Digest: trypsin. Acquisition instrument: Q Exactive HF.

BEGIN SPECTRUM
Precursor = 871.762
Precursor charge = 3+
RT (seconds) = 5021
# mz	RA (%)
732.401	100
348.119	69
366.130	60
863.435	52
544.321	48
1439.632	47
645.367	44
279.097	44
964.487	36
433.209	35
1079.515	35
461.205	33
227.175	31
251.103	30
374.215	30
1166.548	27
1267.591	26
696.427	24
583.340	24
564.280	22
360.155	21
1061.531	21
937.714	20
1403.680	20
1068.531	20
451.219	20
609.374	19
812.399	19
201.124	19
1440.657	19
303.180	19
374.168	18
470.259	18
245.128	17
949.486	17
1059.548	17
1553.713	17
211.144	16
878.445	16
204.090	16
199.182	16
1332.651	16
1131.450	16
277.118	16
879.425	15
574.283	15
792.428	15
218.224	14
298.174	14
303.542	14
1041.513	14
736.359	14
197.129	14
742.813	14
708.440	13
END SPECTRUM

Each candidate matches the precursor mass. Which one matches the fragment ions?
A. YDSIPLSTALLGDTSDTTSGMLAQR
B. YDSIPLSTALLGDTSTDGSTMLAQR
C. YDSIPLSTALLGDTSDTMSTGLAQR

C

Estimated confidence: very high, 99%
Ions assigned: 303.180 = y2, 374.215 = y3, 544.321 = y5, 645.367 = y6, 732.401 = y7, 863.435 = y8, 964.487 = y9, 1079.515 = y10, 1166.548 = y11, 1267.591 = y12, 1439.632 = y14, 279.097 = b2, 366.130 = b3, 348.119 = b3-H2O, 461.205 = b4-H2O, 251.103 = a2, 199.182 = LL-CO internal, 201.124 = SI internal, 211.144 = IP internal, 227.175 = LL internal, 298.174 = SIP internal, 470.259 = PLSTA internal